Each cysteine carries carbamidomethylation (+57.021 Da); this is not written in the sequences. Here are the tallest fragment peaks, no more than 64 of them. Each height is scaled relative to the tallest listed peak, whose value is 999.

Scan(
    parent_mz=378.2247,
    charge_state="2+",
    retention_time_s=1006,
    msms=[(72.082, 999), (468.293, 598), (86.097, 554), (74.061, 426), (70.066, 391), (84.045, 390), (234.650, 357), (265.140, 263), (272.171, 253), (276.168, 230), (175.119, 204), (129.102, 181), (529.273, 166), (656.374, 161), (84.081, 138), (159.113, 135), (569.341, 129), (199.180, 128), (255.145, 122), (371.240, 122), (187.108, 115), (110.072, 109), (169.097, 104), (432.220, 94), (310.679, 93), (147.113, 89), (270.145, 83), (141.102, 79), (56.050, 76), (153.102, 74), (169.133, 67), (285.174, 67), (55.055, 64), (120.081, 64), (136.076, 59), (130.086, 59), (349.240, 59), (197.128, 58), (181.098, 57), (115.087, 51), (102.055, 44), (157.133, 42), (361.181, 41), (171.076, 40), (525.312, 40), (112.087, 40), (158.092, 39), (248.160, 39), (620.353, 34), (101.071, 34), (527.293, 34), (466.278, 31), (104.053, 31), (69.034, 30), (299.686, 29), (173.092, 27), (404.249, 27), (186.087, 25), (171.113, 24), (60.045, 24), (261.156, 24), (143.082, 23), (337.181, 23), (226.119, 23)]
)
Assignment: VSTPVPR 99%
Modifications: none
Elemental formula: C33H58N10O10
Monoisotopic mass: 754.4337 Da
Precursor mass error: +1.5 ppm
Backbone bonds with an ion: 6 of 6
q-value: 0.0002
From protein: Phosphotransferase (MXAN_1290, Q1DCS6)
Taxon: Myxococcus xanthus
Order not shown by the fragments: none
Matched peaks:
60.045 S immonium
70.066 P immonium
72.082 V immonium
74.061 T immonium
112.087 R-NH3 immonium
158.092 y1-NH3
159.113 a2
169.097 b2-H2O
169.133 internal-PV-CO
175.119 y1
187.108 b2
197.128 internal-PV
234.650 y4++
255.145 y2-NH3
270.145 b3-H2O
272.171 y2
276.168 y5-H2O++
285.174 y5++
371.240 y3
468.293 y4
569.341 y5
656.374 y6

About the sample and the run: The sample is from Myxococcus xanthus DK 1622. Conditions of this sample: strain: DK1622 derivative. The digest was prepared with trypsin. Instrument used: Q Exactive.